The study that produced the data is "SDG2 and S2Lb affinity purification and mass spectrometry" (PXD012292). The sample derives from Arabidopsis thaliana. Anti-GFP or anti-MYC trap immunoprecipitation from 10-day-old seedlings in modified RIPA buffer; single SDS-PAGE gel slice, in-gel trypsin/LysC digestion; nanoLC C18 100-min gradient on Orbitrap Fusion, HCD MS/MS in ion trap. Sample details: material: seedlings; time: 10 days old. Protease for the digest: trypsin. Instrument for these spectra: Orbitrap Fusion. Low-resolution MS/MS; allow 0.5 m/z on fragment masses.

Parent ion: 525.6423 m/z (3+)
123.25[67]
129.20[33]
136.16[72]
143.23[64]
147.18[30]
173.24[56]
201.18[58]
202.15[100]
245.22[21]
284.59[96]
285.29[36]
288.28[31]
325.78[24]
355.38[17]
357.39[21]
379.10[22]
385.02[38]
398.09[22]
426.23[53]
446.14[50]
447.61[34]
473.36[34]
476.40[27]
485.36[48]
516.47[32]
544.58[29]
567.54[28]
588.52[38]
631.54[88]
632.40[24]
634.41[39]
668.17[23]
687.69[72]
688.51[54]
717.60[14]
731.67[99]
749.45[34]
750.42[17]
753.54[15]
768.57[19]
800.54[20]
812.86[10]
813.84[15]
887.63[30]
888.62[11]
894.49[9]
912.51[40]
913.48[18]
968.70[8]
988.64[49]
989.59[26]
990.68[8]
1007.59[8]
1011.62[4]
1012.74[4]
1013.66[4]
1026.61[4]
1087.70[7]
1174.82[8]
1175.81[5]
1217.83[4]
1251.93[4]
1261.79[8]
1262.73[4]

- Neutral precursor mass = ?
  By the relation M = (m/z − 1.00728) × 3, M is 1573.905 Da.

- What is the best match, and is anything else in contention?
  ISLSSVTSIVDGLKR
ID confidence: 0.99

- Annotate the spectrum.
  y_14^2+ (731.67), y_12^2+ (631.54), y_6 or y_13^2+ (687.69), b_2 (201.18), a_2 (173.24), y_9 (988.64), b_10-H2O^2+ (485.36), y_5 (588.52), y_2-H2O (285.29), y_4 (473.36), y_8 (887.63), y_10^2+ (544.58), y_9 iso1 (989.59), y_7 (800.54), y_12 (1261.79), y_11 (1174.82), y_10 (1087.70), y_11 iso1 (1175.81), y_12 iso1 (1262.73)

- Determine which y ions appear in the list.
  y4, y5, y7, y8, y9, y10, y11, y12 and y14.

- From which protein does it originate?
  EH domain-containing protein 1 (EHD1, Q94CF0), residues 152 to 166; number of other genes with the same peptide: 2.